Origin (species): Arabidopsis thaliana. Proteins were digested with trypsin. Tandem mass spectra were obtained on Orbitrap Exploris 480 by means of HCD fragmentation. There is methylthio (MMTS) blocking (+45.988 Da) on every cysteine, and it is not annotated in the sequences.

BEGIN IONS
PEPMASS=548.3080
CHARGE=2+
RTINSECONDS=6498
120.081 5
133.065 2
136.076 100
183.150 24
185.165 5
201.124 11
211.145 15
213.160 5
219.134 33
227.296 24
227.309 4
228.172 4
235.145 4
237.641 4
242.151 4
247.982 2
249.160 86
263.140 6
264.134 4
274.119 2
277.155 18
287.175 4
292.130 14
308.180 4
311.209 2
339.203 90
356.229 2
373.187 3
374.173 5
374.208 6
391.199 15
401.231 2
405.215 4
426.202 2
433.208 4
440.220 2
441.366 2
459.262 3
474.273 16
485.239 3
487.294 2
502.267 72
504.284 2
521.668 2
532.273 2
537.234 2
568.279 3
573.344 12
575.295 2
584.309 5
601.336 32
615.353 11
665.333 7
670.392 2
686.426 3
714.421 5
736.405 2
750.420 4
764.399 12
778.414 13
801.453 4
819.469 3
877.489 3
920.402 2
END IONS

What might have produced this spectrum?
YIPIQYVLS (confident, 98%)

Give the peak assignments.
136.076 = imm(Y), 201.124 = y2-H2O, 219.134 = y2, 249.160 = a2, 277.155 = b2, 339.203 = int. PIQ, 374.208 = b3, 391.199 = int. QYV, 405.215 = int. IQY, 487.294 = b4, 502.267 = int. PIQY, 504.284 = int. IQYV, 601.336 = int. PIQYV, 615.353 = b5, 714.421 = int. PIQYVL, 750.420 = a6, 778.414 = b6, 801.453 = y7-H2O, 819.469 = y7, 877.489 = b7

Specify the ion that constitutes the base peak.
For m/z 136.076, the assignment is imm(Y): the immonium ion of tyrosine.

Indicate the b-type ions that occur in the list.
b2, b3, b4, b5, b6 and b7.

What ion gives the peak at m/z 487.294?
The annotation at m/z 487.294 is b4, which stands for the first 4 residues (YIPI), charge 1+.